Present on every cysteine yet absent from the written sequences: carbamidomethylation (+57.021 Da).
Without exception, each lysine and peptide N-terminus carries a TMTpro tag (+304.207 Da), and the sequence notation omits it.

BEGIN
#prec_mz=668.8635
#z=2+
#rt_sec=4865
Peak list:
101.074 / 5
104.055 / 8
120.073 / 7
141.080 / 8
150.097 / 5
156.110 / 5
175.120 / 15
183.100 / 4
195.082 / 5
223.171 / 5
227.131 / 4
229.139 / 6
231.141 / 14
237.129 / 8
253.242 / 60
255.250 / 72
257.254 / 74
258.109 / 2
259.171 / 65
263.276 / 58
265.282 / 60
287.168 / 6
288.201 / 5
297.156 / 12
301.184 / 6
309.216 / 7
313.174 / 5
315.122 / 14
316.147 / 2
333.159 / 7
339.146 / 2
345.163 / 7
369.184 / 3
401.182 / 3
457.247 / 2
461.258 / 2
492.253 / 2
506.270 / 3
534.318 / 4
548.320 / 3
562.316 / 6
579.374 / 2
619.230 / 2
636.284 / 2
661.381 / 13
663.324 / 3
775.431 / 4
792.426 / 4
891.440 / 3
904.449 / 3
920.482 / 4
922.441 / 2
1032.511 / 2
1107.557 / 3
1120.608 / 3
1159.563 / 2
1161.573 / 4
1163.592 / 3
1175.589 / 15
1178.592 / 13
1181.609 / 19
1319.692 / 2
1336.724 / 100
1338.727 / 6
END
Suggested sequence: QEVMQELR
Confidence in the match: 0.85
Error: -1.3 ppm; Backbone bonds with an ion: 7 of 7; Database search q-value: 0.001; From protein: Coronin (Coro1b, G3I3Z5); Protein positions: 449-456; Neutral mass: 1335.712 Da; Peptide ends: one end was not made by the enzyme
Fragment annotation:
  1336.724 precursor
  175.120 y1
  661.381 b3
  104.055 immonium M
  562.316 b2
  288.201 y2
  920.482 b5
  792.426 b4
  534.318 a2
  904.449 y7
  1032.511 b6-NH3

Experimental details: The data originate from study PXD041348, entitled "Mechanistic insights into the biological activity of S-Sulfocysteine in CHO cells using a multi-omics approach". The biological material was derived from Cricetulus griseus. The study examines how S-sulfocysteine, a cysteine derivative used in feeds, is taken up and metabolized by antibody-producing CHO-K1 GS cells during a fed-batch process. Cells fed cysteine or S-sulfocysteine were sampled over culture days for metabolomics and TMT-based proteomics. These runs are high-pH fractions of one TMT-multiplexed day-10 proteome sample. Sample details: run type: fraction series; strain: CHO-K1 GS; material: cells; extract: tryptic peptides, high pH reversed-phase fraction; fraction: fraction 1. Protein cleavage by trypsin. Acquisition instrument: timsTOF Pro.